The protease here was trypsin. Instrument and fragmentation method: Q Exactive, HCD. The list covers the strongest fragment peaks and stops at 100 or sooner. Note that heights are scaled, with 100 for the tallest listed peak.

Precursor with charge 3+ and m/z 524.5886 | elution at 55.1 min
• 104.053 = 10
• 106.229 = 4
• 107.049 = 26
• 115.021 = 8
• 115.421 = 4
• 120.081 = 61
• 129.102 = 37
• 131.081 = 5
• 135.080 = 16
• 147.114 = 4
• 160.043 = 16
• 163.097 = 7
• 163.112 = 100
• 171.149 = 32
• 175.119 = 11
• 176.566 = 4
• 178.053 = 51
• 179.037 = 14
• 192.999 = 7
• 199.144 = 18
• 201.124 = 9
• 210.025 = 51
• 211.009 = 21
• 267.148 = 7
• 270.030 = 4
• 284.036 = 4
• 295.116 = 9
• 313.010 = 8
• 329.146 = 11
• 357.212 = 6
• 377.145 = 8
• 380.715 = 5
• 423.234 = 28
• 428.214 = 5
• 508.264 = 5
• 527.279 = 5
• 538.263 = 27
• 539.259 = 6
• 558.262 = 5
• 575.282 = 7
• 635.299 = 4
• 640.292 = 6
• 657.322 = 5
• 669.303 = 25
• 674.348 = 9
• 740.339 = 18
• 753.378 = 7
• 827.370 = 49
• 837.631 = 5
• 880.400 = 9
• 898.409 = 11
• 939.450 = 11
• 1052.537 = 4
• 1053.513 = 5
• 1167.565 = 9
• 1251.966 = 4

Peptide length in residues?
Length: 14 residues.

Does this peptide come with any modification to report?
No modification to report.

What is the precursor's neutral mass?
The value is 1570.744 Da, the product of (m/z − 1.00728) and 3.

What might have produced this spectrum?
VVVDNFASAMDFTR (secure)

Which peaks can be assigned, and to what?
| m/z | ion |
|---|---|
| 175.119 | y1 |
| 423.234 | y3 |
| 538.263 | y4 |
| 669.303 | y5 |
| 740.339 | y6 |
| 827.370 | y7 |
| 898.409 | y8 |
| 199.144 | b2 |
| 527.279 | b5 |
| 674.348 | b6 |
| 880.400 | y8-H2O |
| 657.322 | b6-NH3 |
| 171.149 | a2 |
| 329.146 | int VDN |
| 377.145 | int DNF |
| 428.214 | int VVDN |
| 104.053 | imm M |
| 120.081 | imm F |

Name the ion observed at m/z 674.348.
Identity of m/z 674.348: b6 - the first 6 residues (VVVDNF), charge 1+.

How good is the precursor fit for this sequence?
Calculated m/z 524.5889 implies an error of -0.6 ppm.

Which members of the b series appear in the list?
b2, b5 and b6.